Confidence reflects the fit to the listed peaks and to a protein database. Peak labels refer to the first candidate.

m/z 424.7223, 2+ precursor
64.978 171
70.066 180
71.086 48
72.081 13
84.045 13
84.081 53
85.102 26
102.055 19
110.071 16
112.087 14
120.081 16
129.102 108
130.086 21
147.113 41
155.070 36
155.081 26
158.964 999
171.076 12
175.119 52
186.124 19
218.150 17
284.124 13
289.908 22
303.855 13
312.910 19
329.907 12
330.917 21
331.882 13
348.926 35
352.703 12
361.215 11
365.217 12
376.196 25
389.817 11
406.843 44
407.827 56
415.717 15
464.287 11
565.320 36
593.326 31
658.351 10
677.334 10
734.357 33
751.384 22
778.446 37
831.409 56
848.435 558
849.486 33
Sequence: unassigned
Neutral mass: 847.430 Da

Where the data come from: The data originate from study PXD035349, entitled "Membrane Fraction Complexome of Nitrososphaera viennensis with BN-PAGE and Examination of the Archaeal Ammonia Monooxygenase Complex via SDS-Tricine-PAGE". Organism(s): Nitrososphaera viennensis EN76. The sample: strain: EN76; material: membrane fraction; medium: freshwater medium with ammonium chloride and pyruvate; setting: continuous bioreactor culture; extract: n-dodecyl-beta-D-maltoside solubilised membrane proteins, gel bands. Proteolytic enzyme: trypsin. Note that the instrument was Q Exactive HF. Processing: isotope clusters collapsed and converted to charge 1; other peaks left as measured.